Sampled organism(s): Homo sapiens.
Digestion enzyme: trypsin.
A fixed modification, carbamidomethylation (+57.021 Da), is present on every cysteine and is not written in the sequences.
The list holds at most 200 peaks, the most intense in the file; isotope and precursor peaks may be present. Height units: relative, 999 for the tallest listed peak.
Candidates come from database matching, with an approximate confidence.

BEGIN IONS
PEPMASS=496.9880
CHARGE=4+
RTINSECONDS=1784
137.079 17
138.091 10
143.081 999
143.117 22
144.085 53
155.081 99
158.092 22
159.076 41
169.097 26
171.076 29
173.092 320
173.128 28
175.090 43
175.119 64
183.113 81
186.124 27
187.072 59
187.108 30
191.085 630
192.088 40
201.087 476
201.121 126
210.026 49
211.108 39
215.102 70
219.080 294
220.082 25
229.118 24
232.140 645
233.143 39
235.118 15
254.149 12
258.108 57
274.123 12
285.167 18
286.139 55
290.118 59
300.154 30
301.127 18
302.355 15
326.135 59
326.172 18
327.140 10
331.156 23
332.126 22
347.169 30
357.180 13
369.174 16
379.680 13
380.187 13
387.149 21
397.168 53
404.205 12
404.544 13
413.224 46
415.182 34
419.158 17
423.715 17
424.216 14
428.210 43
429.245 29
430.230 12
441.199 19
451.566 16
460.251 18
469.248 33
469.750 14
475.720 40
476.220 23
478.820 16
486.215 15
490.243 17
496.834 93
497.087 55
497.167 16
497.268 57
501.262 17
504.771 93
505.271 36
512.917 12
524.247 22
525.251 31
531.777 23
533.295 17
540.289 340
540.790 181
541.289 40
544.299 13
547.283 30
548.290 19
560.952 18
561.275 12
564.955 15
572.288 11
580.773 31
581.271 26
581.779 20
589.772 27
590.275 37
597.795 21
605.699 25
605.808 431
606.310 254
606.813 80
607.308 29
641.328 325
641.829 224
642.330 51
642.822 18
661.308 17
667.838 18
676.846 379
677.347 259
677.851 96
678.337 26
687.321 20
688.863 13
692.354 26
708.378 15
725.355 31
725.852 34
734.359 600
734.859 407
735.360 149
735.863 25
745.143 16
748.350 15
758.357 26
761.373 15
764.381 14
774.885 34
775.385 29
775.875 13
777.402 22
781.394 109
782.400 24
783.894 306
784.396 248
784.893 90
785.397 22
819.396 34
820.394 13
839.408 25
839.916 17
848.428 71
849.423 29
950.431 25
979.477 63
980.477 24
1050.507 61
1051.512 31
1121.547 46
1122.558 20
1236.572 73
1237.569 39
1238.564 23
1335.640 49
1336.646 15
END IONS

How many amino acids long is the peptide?
The peptide has 19 residues.

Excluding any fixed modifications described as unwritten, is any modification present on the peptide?
None to report.

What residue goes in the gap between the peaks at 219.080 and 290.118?
The residue matching the gap of 71.038 is alanine (A), residue mass 71.037.

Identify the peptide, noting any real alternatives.
SMAEVDAAMAARPHSIDGR (confident)

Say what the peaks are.
143.08 = internal-AA, 232.14 = y2, 191.09 = a2, 734.36 = y14++, 201.09 = internal-AE, 605.81 = y11++, 734.86 = y14++ 13C, 676.85 = y13++, 540.29 = y10++, 641.33 = y12++, 173.09 = internal-AE-CO, 783.89 = y15++, 219.08 = b2, 677.35 = y13++ 13C, 606.31 = y11++ 13C, 784.40 = y15++ 13C, 641.83 = y12++ 13C, 540.79 = y10++ 13C, 735.36 = y14++ 13C2, 201.12 = internal-SI, 781.39 = y7, 677.85 = y13++ 13C2, 504.77 = y9++, 784.89 = y15++ 13C2, 183.11 = internal-SI-H2O, 606.81 = y11++ 13C2, 215.10 = internal-VD, 175.12 = y1, 290.12 = b3, 187.07 = internal-DA, 258.11 = internal-DAA, 286.14 = internal-VDA, 144.09 = internal-AA 13C, 642.33 = y12++ 13C2, 159.08 = internal-DA-CO, 541.29 = y10++ 13C2, 192.09 = a2 13C, 211.11 = internal-EV-H2O, 233.14 = y2 13C, 505.27 = y9++ 13C, 725.85 = y14-NH3++, 415.18 = internal-AEVD, 774.89 = y15-H2O++, 469.25 = y8++, 725.36 = y14-H2O++, 300.15 = internal-AEV, 187.11 = internal-VD-CO, 347.17 = y3, 547.28 = y5, 775.39 = y15-H2O++ 13C, 173.13 = internal-SI-CO, 839.41 = y16-H2O++, 735.86 = y14++ 13C3, 220.08 = b2 13C, 229.12 = internal-EV, 782.40 = y7 13C, 531.78 = y10-NH3++, 332.13 = internal-MAE, 785.40 = y15++ 13C3, 158.09 = y1-NH3, 548.29 = y5 13C, 667.84 = y13-H2O++, 460.25 = y4, 419.16 = b4, 839.92 = y16-H2O++ 13C, 451.57 = y13+++, 235.12 = internal-PH, 469.75 = y8++ 13C, 357.18 = internal-VDAA, 274.12 = internal-AAM, 404.21 = y11+++

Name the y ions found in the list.
y1, y2, y3, y4, y5, y7, y8, y9, y10, y11, y12, y13, y14 and y15.

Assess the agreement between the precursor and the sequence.
Theoretical m/z = 496.9886, thus error = -1.3 ppm.